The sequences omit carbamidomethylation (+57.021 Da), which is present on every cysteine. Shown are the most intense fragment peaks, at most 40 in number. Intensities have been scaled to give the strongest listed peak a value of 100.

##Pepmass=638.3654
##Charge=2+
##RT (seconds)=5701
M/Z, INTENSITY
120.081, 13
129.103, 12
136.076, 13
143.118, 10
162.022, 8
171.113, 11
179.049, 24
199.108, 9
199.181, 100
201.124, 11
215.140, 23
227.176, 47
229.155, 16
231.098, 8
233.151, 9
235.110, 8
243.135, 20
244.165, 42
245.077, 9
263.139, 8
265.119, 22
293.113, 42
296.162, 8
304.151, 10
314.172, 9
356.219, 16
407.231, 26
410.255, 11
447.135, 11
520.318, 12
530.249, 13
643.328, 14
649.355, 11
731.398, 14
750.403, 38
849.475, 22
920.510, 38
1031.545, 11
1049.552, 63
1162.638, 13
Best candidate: ILEAVTEIYPK (confidence 99%)
PTMs: none
Elemental formula: C60H98N12O18
Theoretical neutral mass: 1274.7122 Da
Error: +3.2 ppm
Intensity explained: 70%
Backbone bonds with an ion: 9 of 10
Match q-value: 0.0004
Precursor neutral mass: 1274.716 Da
Cleavage: one end was not made by the enzyme
Order not shown by the fragments: P10-K11
Ions assigned: [(199.18, "a2"), (1049.55, "y9"), (227.18, "b2"), (244.17, "y2"), (750.40, "y6"), (920.51, "y8"), (407.23, "y3"), (215.14, "LE-CO internal"), (849.48, "y7"), (243.14, "LE internal"), (356.22, "b3"), (136.08, "imm. Y"), (1162.64, "y10"), (520.32, "y4"), (129.10, "y1-H2O"), (649.36, "y5"), (201.12, "VT internal"), (171.11, "AV internal"), (1031.55, "y9-H2O"), (143.12, "AV-CO internal"), (314.17, "LEA internal"), (231.10, "TE internal"), (296.16, "LEA-H2O internal")]

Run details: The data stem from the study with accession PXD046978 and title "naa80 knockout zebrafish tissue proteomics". Taxonomy: Danio rerio. Zebrafish carrying CRISPR knockout alleles of naa80, the actin N-terminal acetyltransferase, were used to test whether Naa80 acetylates actins in vivo. Skeletal muscle, heart and gut from wild-type, heterozygous and homozygous (two allele) adult fish were analysed by shotgun proteomics to read actin N-terminal acetylation status. The sample: material: gut; genotype: wild type. The digest was prepared with trypsin. Instrument: Orbitrap Exploris 480; fragmentation: HCD.